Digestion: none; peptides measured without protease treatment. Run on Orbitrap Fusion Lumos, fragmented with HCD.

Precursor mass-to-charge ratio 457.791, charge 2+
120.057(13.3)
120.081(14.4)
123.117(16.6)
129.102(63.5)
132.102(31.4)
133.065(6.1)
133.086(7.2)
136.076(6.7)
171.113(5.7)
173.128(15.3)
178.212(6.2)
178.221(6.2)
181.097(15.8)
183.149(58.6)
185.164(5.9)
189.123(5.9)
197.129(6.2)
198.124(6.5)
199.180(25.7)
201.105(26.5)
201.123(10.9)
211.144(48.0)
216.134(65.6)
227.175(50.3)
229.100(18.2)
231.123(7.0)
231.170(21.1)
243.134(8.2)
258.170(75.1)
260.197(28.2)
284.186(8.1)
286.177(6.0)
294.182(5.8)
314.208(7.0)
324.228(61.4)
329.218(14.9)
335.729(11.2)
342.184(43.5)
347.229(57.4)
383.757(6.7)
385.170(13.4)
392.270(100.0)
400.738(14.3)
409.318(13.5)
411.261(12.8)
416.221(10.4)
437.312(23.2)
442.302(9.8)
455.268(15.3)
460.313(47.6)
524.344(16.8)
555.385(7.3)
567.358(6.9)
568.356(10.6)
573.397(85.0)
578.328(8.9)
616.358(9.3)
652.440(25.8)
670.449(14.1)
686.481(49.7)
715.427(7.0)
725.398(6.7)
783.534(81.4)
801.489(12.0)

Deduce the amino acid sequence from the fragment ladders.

The precursor m/z of 457.791 at charge 2+ translates to a neutral mass of 913.567 Da.

y series, C-terminal residue first, counted from water plus a proton (19.018):
y1 132.102: +113.084 = L/I
y2 260.197: +128.095 = K
y3 347.229: +87.032 = S
y4 460.313: +113.084 = L/I
y5 573.397: +113.084 = L/I
y6 686.481: +113.084 = L/I
y7 783.534: +97.053 = P
The gap from the last y ion to the whole peptide (MH+) is 131.04, which corresponds to M

We read the b series from the N-terminus, starting from a proton (1.007):
b2 229.100: +228.093 = a gap that could be D + L/I, or E + V, or M + P, or N + N
b3 342.184: +113.084 = L/I
b4 455.268: +113.084 = L/I
b5 568.356: +113.088 = L/I
The gap from the last b ion to the whole peptide (MH+, less water) is 328.21, which corresponds to an unread stretch

Spectrum assigned to MPILISKI (calc. 913.567 Da). Note that the steps do not separate L from I.

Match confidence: 99%
Ion assignments:
m/z 132.102: y1
m/z 260.197: y2
m/z 347.229: y3
m/z 460.313: y4
m/z 573.397: y5
m/z 686.481: y6
m/z 783.534: y7
m/z 392.270: y7++
m/z 229.100: b2
m/z 342.184: b3
m/z 455.268: b4
m/z 568.356: b5
m/z 329.218: y3-H2O
m/z 442.302: y4-H2O
m/z 555.385: y5-H2O
m/z 383.757: y7-NH3++
m/z 201.105: a2
m/z 173.128: IS-CO internal
m/z 183.149: PI-CO internal
m/z 198.124: SK-H2O internal
m/z 199.180: IL-CO internal
m/z 201.123: IS internal
m/z 211.144: PI internal
m/z 216.134: SK internal
m/z 227.175: IL internal
m/z 314.208: LIS internal
m/z 324.228: PIL internal
m/z 437.312: PILI internal
m/z 524.344: PILIS internal
m/z 652.440: PILISK internal